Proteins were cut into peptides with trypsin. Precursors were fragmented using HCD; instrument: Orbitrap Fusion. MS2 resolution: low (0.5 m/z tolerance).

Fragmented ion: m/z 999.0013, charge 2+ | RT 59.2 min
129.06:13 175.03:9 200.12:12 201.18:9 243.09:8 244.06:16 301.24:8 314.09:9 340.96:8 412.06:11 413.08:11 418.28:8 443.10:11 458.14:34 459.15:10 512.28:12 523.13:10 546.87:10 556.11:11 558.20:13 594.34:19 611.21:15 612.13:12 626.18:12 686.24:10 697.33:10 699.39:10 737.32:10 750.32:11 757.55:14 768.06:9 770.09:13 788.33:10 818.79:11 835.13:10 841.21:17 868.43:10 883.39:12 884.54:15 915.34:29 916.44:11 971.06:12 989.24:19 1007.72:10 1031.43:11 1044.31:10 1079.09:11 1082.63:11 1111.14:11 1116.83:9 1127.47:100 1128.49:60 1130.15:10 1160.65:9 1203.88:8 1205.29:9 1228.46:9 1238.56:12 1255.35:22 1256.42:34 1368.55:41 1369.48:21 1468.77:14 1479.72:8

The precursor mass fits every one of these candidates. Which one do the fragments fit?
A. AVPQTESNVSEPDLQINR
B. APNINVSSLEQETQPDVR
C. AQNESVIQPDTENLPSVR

(C)
Totals of matched b and y ions: 3 for A, 2 for B and 10 for C.

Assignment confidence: 99%
Ions assigned: {"175.03": "y1", "200.12": "b2", "314.09": "b3", "443.10": "b4", "458.14": "y4", "459.15": "y4+i", "611.21": "b6-H2O", "915.34": "y8", "916.44": "y8+i", "1127.47": "y10", "1128.49": "y10+i", "1368.55": "y12", "1369.48": "y12+i"}